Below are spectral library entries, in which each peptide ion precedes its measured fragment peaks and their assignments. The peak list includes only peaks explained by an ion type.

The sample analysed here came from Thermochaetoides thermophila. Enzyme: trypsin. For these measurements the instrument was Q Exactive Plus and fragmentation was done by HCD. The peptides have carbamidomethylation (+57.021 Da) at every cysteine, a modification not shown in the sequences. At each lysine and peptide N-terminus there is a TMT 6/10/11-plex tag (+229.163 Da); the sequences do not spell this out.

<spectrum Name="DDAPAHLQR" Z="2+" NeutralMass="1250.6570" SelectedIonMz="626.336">
<mz>110.071 112.086 158.092 175.119 230.170 242.149 251.149 286.150 303.177 345.196 399.234 416.260 418.707 460.223 475.249 503.267 531.260 536.292 539.279 547.298 553.319 617.330 617.823 624.356 628.313 671.355 699.350 704.380 721.409 775.420 792.446 808.415 836.408 889.460 890.444 907.473 949.491 1077.544</mz>
<rel>192 29 35 366 159 38 26 80 56 208 50 51 383 818 75 64 289 51 153 26 60 182 393 39 44 63 495 46 311 55 999 99 293 25 25 329 162 178</rel>
<label>"imm. H" "imm. R-NH3" "y1-NH3" "y1" "intact tag" "int. LQ" "int. HL" "y2-NH3" "y2" "b1" "y3-NH3" "y3" "b6^2+" "b2" "b7^2+" "a3" "b3" "y4-NH3" "b8^2+" "int. PAHLQ" "y4" "precursor-H2O^2+" "precursor-NH3^2+" "y5" "b4" "a5" "b5" "y6-NH3" "y6" "y7-NH3" "y7" "a6" "b6" "y8-H2O" "y8-NH3" "y8" "b7" "b8"</label>
</spectrum>
Chance of being right: 0.99

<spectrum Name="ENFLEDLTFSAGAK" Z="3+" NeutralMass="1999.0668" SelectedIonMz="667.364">
<mz>102.055 120.080 159.076 197.128 201.123 207.112 215.138 217.096 221.128 227.066 229.118 230.170 235.107 243.133 245.076 249.123 312.154 330.165 358.159 359.212 376.275 447.312 473.255 504.333 575.370 592.328 620.323 644.392 662.402 705.412 733.407 791.463 809.471 862.450 910.519 959.462 977.476 1062.571 1090.560 1173.597 1191.606</mz>
<rel>18 352 29 38 51 28 24 51 55 33 18 121 28 21 88 25 110 34 34 29 306 218 81 999 441 44 405 32 555 25 385 19 210 331 91 23 947 19 240 233 111</rel>
<label>"imm. E" "imm. F" "int. SA" "int. LT-H2O" "int. DL-CO" "int. FS-CO" "int. LT" "int. FS-H2O" "int. TF-CO" "int. ED-H2O" "int. DL" "intact tag" "int. FS" "int. LE" "int. ED" "int. TF" "int. DLT-H2O" "int. DLT" "int. LED" "b1" "y1" "y2" "b2" "y3" "y4" "a3" "b3" "y5-H2O" "y5" "a4" "b4" "y6-H2O" "y6" "b5" "y7" "b6-H2O" "b6" "a7" "b7" "b8-H2O" "b8"</label>
</spectrum>
Chance of being right: 0.99